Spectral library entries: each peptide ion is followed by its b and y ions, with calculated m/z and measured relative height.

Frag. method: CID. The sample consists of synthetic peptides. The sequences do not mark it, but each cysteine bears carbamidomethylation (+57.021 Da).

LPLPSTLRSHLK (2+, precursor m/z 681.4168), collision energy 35
(211.144 90) b2
(260.197 49) y2
(324.228 107) b3
(377.240 7) y6++
(397.256 18) y3
(421.281 22) b4
(439.777 12) b8++
(471.280 25) y8++
(483.293 8) b9++
(484.288 48) y4
(508.313 16) b5
(519.806 999) y9++
(551.822 261) b10++
(576.348 393) y10++
(608.364 316) b11++
(609.361 248) b6
(624.875 404) y11++
(640.389 105) y5
(722.445 16) b7
(753.473 39) y6
(854.521 55) y7
(878.546 60) b8
(941.553 76) y8
(965.578 30) b9
(1038.605 823) y9
(1102.637 132) b10
(1151.690 152) y10
(1215.721 92) b11
(1248.742 10) y11

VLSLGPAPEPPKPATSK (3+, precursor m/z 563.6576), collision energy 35
(213.160 76) b2
(234.145 1) y2
(252.145 1) y5++
(300.192 27) b3
(316.192 1) y6++
(335.193 1) y3
(364.719 1) y7++
(406.230 1) y4
(413.245 69) y8++
(413.276 69) b4
(470.297 83) b5
(477.766 1) y9++
(503.282 4) y5
(526.293 32) y10++
(561.811 1) y11++
(567.350 1) b6
(610.338 342) y12++
(631.377 4) y6
(638.848 285) y13++
(642.372 1) b13++
(695.390 106) y14++
(728.414 2) b15++
(728.430 2) y7
(735.440 1) b8
(738.906 999) y15++
(771.930 2) b16++
(795.448 31) y16++
(825.483 5) y8
(864.483 5) b9
(954.525 1) y9
(961.535 1) b10
(1051.578 1) y10
(1276.690 1) y13

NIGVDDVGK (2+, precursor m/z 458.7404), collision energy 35
(147.113 2) y1
(204.134 10) y2
(228.134 263) b2
(267.132 1) y5++
(285.156 22) b3
(303.203 10) y3
(316.666 1) y6++
(345.177 5) y7++
(384.224 34) b4
(401.719 27) y8++
(418.230 7) y4
(499.251 4) b5
(533.257 61) y5
(614.278 7) b6
(632.325 32) y6
(689.346 999) y7
(713.346 3) b7
(770.368 2) b8
(802.430 2) y8

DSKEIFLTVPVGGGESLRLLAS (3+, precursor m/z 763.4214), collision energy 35
(280.182 1) y5++
(287.148 1) b5++
(290.171 8) y3
(331.161 6) b3
(380.240 1) y7++
(403.255 20) y4
(417.224 5) b7++
(444.761 10) y8++
(460.204 10) b4
(467.748 15) b8++
(473.272 8) y9++
(501.783 8) y10++
(517.282 47) b9++
(530.293 11) y11++
(559.356 56) y5
(565.808 19) b10++
(573.288 28) b5
(615.342 34) b11++
(628.354 290) y13++
(643.853 30) b12++
(672.364 51) b13++
(672.440 51) y6
(677.888 40) y14++
(700.875 14) b14++
(720.356 60) b6
(728.412 20) y15++
(765.396 4) b15++
(784.954 19) y16++
(808.912 36) b16++
(833.440 57) b7
(858.488 16) y17++
(865.454 72) b17++
(888.515 21) y8
(915.030 12) y18++
(934.488 71) b8
(943.505 396) b18++
(945.536 40) y9
(979.552 9) y19++
(1000.047 999) b19++
(1002.558 47) y10
(1033.556 210) b9
(1043.599 19) y20++
(1056.589 842) b20++
(1059.579 45) y11
(1087.115 5) y21++
(1092.107 57) b21++
(1130.609 2) b10
(1158.648 8) y12
(1229.678 12) b11
(1255.700 79) y13
(1286.699 5) b12
(1343.721 2) b13
(1354.769 2) y14
(1400.742 1) b14
(1455.817 1) y15
(1529.785 1) b15
(1568.901 1) y16
(1616.817 1) b16

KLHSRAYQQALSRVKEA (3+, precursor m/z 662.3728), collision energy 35
(190.126 1) b3++
(219.098 19) y2
(242.186 26) b2
(345.201 9) y6++
(347.193 59) y3
(347.211 59) b6++
(379.245 26) b3
(428.743 42) b7++
(437.261 43) y8++
(446.261 27) y4
(466.277 17) b4
(492.772 106) b8++
(501.291 67) y9++
(556.802 95) b9++
(565.320 32) y10++
(592.320 202) b10++
(602.362 50) y5
(622.378 75) b5
(646.852 59) y11++
(648.862 130) b11++
(682.370 23) y12++
(689.394 170) y6
(692.378 40) b12++
(693.415 33) b6
(760.421 71) y13++
(770.429 75) b13++
(802.478 247) y7
(803.937 264) y14++
(819.963 137) b14++
(856.479 73) b7
(872.466 999) y15++
(873.515 427) y8
(884.010 308) b15++
(929.008 642) y16++
(948.532 60) b16++
(984.537 71) b8
(1001.574 66) y9
(1112.596 17) b9
(1129.632 19) y10
(1183.633 4) b10
(1292.696 4) y11
(1296.717 3) b11
(1363.733 1) y12
(1519.834 1) y13

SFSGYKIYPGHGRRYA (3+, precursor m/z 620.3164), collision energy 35
(205.113 4) y3++
(235.108 33) b2
(253.118 1) y2
(283.164 1) y4++
(311.675 5) y5++
(322.140 10) b3
(379.161 6) b4
(380.204 8) y6++
(392.205 1) b7++
(408.715 5) y7++
(409.219 6) y3
(457.241 57) y8++
(522.263 10) b9++
(538.773 146) y9++
(542.225 2) b5
(565.320 9) y4
(595.315 246) y10++
(619.304 1) b11++
(622.342 1) y5
(647.814 3) b12++
(659.362 201) y11++
(670.320 13) b6
(725.865 8) b13++
(740.894 168) y12++
(759.401 7) y6
(769.405 174) y13++
(783.404 25) b7
(812.921 999) y14++
(816.422 4) y7
(885.447 12) b15++
(886.455 10) y15++
(913.475 6) y8
(946.467 8) b8
(1043.520 1) b9
(1076.538 3) y9
(1100.541 3) b10
(1189.623 1) y10
(1237.600 1) b11
(1294.621 1) b12

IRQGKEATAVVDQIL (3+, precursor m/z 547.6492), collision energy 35
(228.140 2) b4++
(245.186 32) y2
(270.192 2) b2
(292.187 1) b5++
(373.245 6) y3
(392.227 7) b7++
(398.251 2) b3
(442.751 10) b8++
(455.272 7) b4
(478.270 16) b9++
(488.271 51) y4
(527.804 74) b10++
(577.338 79) b11++
(583.367 2) b5
(587.340 18) y5
(622.348 1) y12++
(634.852 33) b12++
(686.378 12) y13++
(686.408 12) y6
(698.881 879) b13++
(712.410 4) b6
(755.423 999) b14++
(757.445 29) y7
(764.428 4) y14++
(783.447 1) b7
(858.493 2) y8
(884.495 1) b8
(929.530 1) y9
(955.532 1) b9
(1054.600 1) b10
(1058.573 1) y10
(1268.696 1) b12

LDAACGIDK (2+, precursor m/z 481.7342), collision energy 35
(147.113 15) y1
(229.118 408) b2
(262.140 80) y2
(296.642 3) y5++
(300.155 129) b3
(332.160 2) y6++
(367.679 71) y7++
(371.193 65) b4
(375.224 10) y3
(425.192 16) y8++
(432.245 118) y4
(531.223 34) b5
(588.245 12) b6
(592.276 408) y5
(663.313 317) y6
(701.329 54) b7
(734.350 999) y7
(816.356 60) b8
(849.377 187) y8

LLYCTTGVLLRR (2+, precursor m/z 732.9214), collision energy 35
(227.175 194) b2
(331.220 102) y2
(357.243 335) y6++
(390.239 437) b3
(407.767 201) y7++
(444.304 164) y3
(458.290 778) y8++
(538.306 493) y9++
(550.269 350) b4
(557.388 362) y4
(619.837 999) y10++
(651.317 273) b5
(656.457 253) y5
(676.379 863) y11++
(713.478 246) y6
(752.365 63) b6
(809.386 30) b7
(814.526 389) y7
(908.455 176) b8
(915.573 218) y8
(1021.539 89) b9
(1075.604 626) y9
(1134.623 100) b10
(1238.667 249) y10
(1290.724 930) b11
(1351.751 7) y11